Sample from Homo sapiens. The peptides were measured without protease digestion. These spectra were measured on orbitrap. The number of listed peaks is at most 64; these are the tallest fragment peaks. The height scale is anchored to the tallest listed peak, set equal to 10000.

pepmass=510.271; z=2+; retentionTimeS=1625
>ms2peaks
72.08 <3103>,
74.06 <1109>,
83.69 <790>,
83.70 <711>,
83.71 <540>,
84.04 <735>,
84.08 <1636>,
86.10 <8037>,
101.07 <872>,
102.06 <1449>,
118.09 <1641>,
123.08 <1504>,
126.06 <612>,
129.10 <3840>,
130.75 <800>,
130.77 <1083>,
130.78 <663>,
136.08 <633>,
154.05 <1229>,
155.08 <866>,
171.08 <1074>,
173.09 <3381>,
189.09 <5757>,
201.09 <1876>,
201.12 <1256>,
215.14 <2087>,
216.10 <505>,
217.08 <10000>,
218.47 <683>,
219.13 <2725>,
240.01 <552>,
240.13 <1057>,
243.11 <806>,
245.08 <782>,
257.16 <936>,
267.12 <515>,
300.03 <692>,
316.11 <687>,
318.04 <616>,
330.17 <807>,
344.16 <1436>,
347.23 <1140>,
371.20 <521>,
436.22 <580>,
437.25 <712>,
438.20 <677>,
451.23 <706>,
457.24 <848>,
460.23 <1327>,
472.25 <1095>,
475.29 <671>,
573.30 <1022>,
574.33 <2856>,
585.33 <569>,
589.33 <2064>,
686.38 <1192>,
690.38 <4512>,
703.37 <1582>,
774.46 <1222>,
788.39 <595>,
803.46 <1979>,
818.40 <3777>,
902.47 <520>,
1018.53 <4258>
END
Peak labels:
V immonium	72.08
T immonium	74.06
E-H2O immonium	84.04
K-NH3 immonium	84.08
L/I immonium	86.10
Q immonium	101.07
E immonium	102.06
y1	118.09
a2	189.09
y2-H2O	201.12
internal IT	215.14
internal TN	216.10
b2	217.08
y2	219.13
internal NQ	243.11
internal QK	257.16
b3	330.17
internal TNQ	344.16
y3	347.23
internal NQK	371.20
internal ITNQ	457.24
internal TNQK	472.25
y4	475.29
y5	589.33
y6	690.38
y7	803.46
ID: SEITNQKTV
Posterior probability: 99%
Mods: none | Formula: C42H74N12O17 | Monoisotopic mass: 1018.5295 Da | Source protein: Thioredoxin reductase 3 (TXNRD3, Q86VQ6) | Position in protein: 112-120 | Organism: Homo sapiens | Residues whose order the peaks leave open: S1-E2